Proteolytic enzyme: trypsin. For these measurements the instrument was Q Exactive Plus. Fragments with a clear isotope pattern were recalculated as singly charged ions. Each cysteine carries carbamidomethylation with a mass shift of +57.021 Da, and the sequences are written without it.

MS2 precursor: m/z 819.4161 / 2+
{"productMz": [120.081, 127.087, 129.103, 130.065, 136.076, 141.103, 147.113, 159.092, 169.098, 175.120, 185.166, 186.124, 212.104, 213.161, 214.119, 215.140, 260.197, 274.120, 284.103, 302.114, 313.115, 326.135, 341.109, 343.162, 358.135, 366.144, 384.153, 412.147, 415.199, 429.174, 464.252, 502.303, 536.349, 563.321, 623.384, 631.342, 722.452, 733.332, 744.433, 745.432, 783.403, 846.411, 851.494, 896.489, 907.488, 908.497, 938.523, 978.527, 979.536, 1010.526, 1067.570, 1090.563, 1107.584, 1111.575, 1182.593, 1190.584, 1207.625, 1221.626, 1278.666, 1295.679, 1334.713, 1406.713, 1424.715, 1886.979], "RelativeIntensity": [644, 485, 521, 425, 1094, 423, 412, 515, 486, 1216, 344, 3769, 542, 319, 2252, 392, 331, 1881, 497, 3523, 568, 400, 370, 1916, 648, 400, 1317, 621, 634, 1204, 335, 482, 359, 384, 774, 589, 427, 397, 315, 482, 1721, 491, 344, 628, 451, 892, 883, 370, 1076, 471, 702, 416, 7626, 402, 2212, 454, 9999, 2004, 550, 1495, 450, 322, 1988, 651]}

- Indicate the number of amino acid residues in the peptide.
  Its length is 14 residues.

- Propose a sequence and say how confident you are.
  NVEIDESEVSYLLK
Probability correct: 99%

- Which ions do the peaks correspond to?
    186.124 a2
  214.119 b2
  1182.593 y10
  1424.715 y12
  343.162 b3
  1295.679 y11
  136.076 imm Y
  938.523 y8
  623.384 y5
  1067.570 y9
  1278.666 y11-NH3
  129.103 y1-H2O
  722.452 y6
  147.113 y1
  326.135 b3-NH3
  536.349 y4
  851.494 y7
  260.197 y2
  1406.713 y12-H2O

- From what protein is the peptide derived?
  Glycerol-3-phosphate dehydrogenase (TUM16652_09070, A0ABD0BQM7), residues 281 to 294 (shared; other genes: 2).

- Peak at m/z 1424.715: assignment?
  m/z 1424.715: y12, the last 12 residues (EIDESEVSYLLK), charge 1+.